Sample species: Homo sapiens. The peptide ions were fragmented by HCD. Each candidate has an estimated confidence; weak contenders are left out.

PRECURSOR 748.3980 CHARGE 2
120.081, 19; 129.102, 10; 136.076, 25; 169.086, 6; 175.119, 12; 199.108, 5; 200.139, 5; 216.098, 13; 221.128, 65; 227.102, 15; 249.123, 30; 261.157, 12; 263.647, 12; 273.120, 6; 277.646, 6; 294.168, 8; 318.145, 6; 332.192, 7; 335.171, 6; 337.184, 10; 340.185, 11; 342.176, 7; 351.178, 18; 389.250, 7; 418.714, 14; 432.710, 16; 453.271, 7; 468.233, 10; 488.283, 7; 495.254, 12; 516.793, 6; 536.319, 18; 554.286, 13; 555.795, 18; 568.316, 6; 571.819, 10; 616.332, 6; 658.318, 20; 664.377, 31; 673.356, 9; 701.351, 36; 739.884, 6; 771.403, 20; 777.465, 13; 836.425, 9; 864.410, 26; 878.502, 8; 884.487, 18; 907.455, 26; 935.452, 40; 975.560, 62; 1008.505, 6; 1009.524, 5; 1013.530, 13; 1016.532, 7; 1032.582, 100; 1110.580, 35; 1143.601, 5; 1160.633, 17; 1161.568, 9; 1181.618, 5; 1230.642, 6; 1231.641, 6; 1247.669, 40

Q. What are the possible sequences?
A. TFSQGPTLQFTLR
Match confidence: firm

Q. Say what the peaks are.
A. 1032.582 y9; 221.128 a2; 975.560 y8; 1247.669 y11; 664.377 y5; 249.123 b2; 120.081 Imm-F; 536.319 y4; 1160.633 y10; 216.098 int. SQ; 777.465 y6; 175.119 y1; 571.819 y10-H2O 2+; 878.502 y7; 389.250 y3; 488.283 y8 2+; 739.884 p-NH3 2+; 318.145 b3-H2O; 516.793 y9 2+; 1231.641 y11-NH3 iso1; 273.120 int. SQG; 1230.642 y11-NH3; 199.108 int. PT; 1143.601 y10-NH3

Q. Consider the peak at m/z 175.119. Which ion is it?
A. m/z 175.119 is identified as y1, representing the last residue (R), charge 1+.

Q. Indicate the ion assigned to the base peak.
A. At m/z 1032.582 the ion is y9, which denotes the last 9 residues (GPTLQFTLR), charge 1+.